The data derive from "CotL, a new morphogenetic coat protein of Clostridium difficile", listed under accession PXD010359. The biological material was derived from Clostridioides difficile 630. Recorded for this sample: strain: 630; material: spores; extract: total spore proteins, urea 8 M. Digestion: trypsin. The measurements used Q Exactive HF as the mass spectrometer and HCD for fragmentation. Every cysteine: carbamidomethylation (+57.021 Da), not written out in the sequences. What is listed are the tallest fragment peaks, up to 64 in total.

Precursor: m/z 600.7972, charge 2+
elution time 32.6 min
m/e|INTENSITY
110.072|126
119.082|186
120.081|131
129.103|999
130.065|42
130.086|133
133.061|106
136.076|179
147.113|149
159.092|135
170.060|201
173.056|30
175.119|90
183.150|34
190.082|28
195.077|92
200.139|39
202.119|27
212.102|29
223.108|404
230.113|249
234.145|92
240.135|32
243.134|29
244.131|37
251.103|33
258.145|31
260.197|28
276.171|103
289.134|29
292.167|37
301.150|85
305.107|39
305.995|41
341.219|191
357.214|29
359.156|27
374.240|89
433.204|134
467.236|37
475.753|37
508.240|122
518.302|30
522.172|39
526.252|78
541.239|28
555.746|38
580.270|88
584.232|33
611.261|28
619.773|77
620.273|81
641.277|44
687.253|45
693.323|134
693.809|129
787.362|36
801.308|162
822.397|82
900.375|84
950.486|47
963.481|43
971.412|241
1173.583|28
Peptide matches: {"SYKELFKN[+0.9840]GN": "confident, 98%"}
Molecular formula: C54H81N13O18
Calculated mass: 1199.5823 Da
Backbone bonds with an ion: 8 of 9
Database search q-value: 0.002
Protein: Fic/Doc-related protein (CD630_31550, Q184Z4)
Residues: 241-250
Taxon: Clostridioides difficile
Precursor neutral mass: 1199.580 Da
Marked peaks: 223.108 (a2) | 136.076 (imm Y) | 433.204 (y4) | 120.081 (imm F) | 508.240 (b4) | 133.061 (y1) | 580.270 (y5) | 301.150 (internal KN[+0.9840]G) | 822.397 (y7) | 526.252 (b9-NH3++) | 950.486 (y8) | 305.107 (y3) | 475.753 (y8++) | 467.236 (y8-NH3++) | 251.103 (b2) | 173.056 (y2-NH3) | 190.082 (y2)